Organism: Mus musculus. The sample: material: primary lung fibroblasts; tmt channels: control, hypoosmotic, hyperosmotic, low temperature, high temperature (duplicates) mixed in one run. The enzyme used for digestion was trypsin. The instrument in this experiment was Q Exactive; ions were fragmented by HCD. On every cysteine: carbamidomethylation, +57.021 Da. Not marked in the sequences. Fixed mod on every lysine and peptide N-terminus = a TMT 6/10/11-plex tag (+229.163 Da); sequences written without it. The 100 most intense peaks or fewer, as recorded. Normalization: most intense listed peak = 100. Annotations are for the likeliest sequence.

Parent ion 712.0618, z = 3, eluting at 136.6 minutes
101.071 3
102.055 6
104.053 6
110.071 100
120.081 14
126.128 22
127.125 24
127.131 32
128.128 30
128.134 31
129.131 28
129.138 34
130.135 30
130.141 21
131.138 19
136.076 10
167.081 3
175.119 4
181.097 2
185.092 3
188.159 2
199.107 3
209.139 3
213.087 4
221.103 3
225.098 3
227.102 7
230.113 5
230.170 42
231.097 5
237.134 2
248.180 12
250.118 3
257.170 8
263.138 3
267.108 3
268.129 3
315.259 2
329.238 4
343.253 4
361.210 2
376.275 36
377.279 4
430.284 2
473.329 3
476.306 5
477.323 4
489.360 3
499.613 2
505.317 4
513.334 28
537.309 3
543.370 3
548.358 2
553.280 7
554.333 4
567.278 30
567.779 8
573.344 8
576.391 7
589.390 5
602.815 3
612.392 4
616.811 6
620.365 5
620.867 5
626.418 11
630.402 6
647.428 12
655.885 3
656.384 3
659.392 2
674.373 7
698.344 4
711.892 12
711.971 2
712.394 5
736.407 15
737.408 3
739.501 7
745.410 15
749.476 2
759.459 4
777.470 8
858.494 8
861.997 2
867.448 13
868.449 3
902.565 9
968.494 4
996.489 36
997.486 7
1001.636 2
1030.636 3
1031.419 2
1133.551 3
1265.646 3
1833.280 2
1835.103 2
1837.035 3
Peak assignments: imm. E at 102.055 | imm. M at 104.053 | imm. H at 110.071 | reporter at 126.128 | reporter at 127.125 | reporter at 127.131 | reporter at 128.128 | reporter at 128.134 | reporter at 129.131 | reporter at 129.138 | reporter at 130.135 | reporter at 130.141 | reporter at 131.138 | imm. Y at 136.076 | internal-HV-CO at 209.139 | internal-TE-H2O at 213.087 | tag ion at 230.170 | internal-TE at 231.097 | internal-HV at 237.134 | y2²⁺ at 257.170 | internal-VY at 263.138 | internal-EH at 267.108 | a1 at 315.259 | b1 at 343.253 | y1 at 376.275 | y1+i at 377.279 | y2 at 513.334 | b7²⁺ at 567.278 | b7²⁺+i at 567.779 | b3 at 573.344 | b8²⁺ at 616.811 | y3 at 626.418 | b9²⁺ at 698.344 | b4 at 736.407 | b4+i at 737.408 | y4 at 739.501 | b5 at 867.448 | b5+i at 868.449 | y5 at 902.565 | a6 at 968.494 | b6 at 996.489 | b6+i at 997.486 | y6 at 1001.636 | b7 at 1133.551
First choice: ITEYMEHVYLIHK
Confidence: 0.99
Elemental formula: C94[13C]8H158N20[15N]2O25S
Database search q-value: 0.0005
From protein: Oxysterol-binding protein-related protein 2 (Osbpl2, Q8BX94)
Location: 107-119